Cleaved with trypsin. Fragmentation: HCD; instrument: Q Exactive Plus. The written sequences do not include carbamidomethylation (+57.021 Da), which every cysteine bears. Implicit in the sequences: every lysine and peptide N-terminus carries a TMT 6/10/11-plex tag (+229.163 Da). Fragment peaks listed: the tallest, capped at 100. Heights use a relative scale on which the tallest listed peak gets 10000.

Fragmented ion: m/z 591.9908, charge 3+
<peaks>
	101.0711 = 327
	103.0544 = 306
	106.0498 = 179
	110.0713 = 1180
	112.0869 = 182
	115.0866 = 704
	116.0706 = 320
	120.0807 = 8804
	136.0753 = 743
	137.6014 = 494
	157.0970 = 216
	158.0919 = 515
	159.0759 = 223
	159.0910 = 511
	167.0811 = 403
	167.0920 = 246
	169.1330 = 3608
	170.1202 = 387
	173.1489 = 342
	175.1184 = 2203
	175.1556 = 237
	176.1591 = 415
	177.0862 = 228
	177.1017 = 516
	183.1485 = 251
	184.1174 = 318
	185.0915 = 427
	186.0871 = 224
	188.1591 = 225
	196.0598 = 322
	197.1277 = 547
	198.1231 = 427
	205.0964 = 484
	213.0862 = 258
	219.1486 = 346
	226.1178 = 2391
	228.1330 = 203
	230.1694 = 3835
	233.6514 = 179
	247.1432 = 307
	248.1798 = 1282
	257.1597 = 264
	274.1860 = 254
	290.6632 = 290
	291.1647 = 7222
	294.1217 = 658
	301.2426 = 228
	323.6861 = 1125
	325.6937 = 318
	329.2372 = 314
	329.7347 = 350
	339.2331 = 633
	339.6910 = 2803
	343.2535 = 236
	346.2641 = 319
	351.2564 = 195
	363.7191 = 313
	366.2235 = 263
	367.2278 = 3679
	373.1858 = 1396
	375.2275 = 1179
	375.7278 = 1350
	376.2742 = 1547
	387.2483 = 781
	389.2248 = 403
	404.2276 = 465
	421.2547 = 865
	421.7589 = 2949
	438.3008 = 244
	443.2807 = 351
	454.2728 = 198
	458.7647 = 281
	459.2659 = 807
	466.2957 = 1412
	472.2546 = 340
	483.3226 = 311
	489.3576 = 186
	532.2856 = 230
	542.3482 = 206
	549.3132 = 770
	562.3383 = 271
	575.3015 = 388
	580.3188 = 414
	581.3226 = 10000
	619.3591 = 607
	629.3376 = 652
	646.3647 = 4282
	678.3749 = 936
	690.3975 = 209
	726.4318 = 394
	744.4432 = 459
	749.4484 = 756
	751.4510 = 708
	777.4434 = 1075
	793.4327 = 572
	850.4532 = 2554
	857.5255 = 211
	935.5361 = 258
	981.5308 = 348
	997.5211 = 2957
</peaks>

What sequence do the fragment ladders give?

A precursor at m/z 591.9908 with charge 3+ means a neutral mass of 1772.951 Da.

The y-ion series, read from the C-terminus, with a start of 19.018 (water plus a proton):
y1 175.1184: +156.1006 = R
y2 274.1860: +99.0676 = V
y3 421.2547: +147.0687 = F
y4 549.3132: +128.0585 = Q
y5 646.3647: +97.0515 = P
y6 793.4327: +147.0680 = F
y7 850.4532: +57.0205 = G
y8 997.5211: +147.0679 = F
From the end of the y ladder to the whole peptide (MH+): 776.44 = an open gap

b ions in order from the N-terminus, measured from a proton (1.007):
b1 367.2278: +366.2205 = H with the terminal +229.16
b2 466.2957: +99.0679 = V
b3 581.3226: +115.0269 = D
b4 678.3749: +97.0523 = P
b5 777.4434: +99.0685 = V
b7 981.5308: +204.0874 = maybe F + G; order not shown

The peptide HVDPVFGFPQFVR is the match, with a theoretical mass of 1772.957 Da.

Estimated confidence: high, 99%
Peak assignments:
101.0711 → imm Q
110.0713 → imm H
112.0869 → imm R-NH3
120.0807 → imm F
158.0919 → y1-NH3+
169.1330 → internal PV-CO
175.1184 → y1+
177.1017 → internal FG-CO
184.1174 → b1++
185.0915 → internal DP-CO
197.1277 → internal PV
198.1231 → internal PQ-CO
205.0964 → internal FG
213.0862 → internal DP
219.1486 → internal VF-CO
226.1178 → internal PQ
230.1694 → intact tag
233.6514 → b2++
247.1432 → internal VF
257.1597 → y2-NH3+
274.1860 → y2+
291.1647 → b3++
323.6861 → y5++
339.2331 → a1+
339.6910 → b4++
367.2278 → b1+
373.1858 → internal FPQ
389.2248 → b5++
404.2276 → y3-NH3+
421.2547 → y3+
438.3008 → a2+
466.2957 → b2+
472.2546 → internal PQFV
532.2856 → y4-NH3+
549.3132 → y4+
581.3226 → b3+
629.3376 → y5-NH3+
646.3647 → y5+
678.3749 → b4+
749.4484 → a5+
777.4434 → b5+
793.4327 → y6+
850.4532 → y7+
981.5308 → b7+
997.5211 → y8+